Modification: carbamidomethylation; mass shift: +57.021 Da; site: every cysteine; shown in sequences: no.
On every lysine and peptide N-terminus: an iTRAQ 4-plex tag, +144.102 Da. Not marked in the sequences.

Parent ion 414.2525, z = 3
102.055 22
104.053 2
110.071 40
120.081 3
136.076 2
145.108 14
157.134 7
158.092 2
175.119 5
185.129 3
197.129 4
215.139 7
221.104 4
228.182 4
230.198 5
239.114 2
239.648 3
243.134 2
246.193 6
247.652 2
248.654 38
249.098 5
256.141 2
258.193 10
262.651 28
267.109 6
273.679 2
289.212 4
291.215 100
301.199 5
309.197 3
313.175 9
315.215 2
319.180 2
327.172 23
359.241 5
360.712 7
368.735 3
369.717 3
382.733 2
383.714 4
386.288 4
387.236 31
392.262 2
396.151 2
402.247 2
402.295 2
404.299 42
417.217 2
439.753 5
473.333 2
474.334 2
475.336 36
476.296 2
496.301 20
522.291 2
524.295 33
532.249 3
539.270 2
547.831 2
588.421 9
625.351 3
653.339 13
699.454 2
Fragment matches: 291.215 y1 +K, 404.299 y2 +I, 475.336 y3 +A, 588.421 y4 +L, 258.193 b1 +L, 387.236 b2 +E, 524.295 b3 +H, 262.651 b3(2+), 653.339 b4 +E, 327.172 b4(2+), 383.714 b5(2+) +L, 386.288 y2-H2O, 699.454 y5-H2O, 230.198 a1, 496.301 a3, 157.134 LA-CO internal, 185.129 LA internal, 215.139 EL-CO internal, 239.114 EH-CO internal, 243.134 EL internal, 249.098 EH-H2O internal, 267.109 EH internal, 396.151 EHE internal, 102.055 imm E, 110.071 imm H, 145.108 intact tag
Top candidate: LEHELAIK
Conf.: firm
PTMs: only the fixed ones | Mass error: -5.9 ppm | Intensity explained: 76% | Organism: Mus musculus | Observed mass: 1239.736 Da | Order not shown by the fragments: none

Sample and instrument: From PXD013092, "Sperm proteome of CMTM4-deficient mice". Material from Mus musculus was analysed. The sample: material: sperm; itraq mix: Cmtm4 knockout and wild type. Digestion of the proteins employed trypsin. The peptides were measured on Q Exactive.